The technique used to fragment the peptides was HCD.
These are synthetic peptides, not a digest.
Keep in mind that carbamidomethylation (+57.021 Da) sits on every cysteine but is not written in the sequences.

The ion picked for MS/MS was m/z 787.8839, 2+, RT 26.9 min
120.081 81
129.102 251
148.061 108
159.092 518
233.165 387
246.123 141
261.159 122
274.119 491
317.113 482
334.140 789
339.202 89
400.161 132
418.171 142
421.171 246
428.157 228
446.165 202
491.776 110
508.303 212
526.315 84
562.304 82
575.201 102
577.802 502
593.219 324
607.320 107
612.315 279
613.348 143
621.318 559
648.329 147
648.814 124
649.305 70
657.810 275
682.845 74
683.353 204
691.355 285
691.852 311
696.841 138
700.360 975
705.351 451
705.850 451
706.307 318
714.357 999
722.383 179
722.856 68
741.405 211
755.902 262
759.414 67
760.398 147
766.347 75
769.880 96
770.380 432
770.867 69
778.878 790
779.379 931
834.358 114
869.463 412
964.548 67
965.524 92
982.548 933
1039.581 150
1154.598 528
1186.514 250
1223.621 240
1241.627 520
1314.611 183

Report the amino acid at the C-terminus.
That is glutamate (E).

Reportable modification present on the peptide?
The answer is no.

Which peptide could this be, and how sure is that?
FIKHSQQIGDSWE
Confidence in the match: very strong

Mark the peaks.
  120.081 immonium F
  148.061 y(1)
  159.092 immonium W
  233.165 a(2)
  246.123 SW-CO internal
  261.159 b(2)
  274.119 SW internal
  334.140 y(2)
  421.171 y(3)
  446.165 GDSW internal
  491.776 b(8)^2
  508.303 b(4)-H2O
  526.315 b(4)
  577.802 b(10)^2
  593.219 y(5)
  612.315 b(11)-H2O^2
  613.348 b(5)
  621.318 b(11)^2
  657.810 y(11)^2
  705.351 b(12)-H2O^2
  705.850 b(12)-NH3^2
  706.307 y(6)
  714.357 b(12)^2
  741.405 b(6)
  778.878 prec-H2O^2
  779.379 prec-NH3^2
  834.358 y(7)
  869.463 b(7)
  964.548 b(8)-H2O
  965.524 b(8)-NH3
  982.548 b(8)
  1039.581 b(9)
  1154.598 b(10)
  1186.514 y(10)
  1223.621 b(11)-H2O
  1241.627 b(11)
  1314.611 y(11)

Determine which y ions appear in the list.
y1, y2, y3, y5, y6, y7, y10 and y11.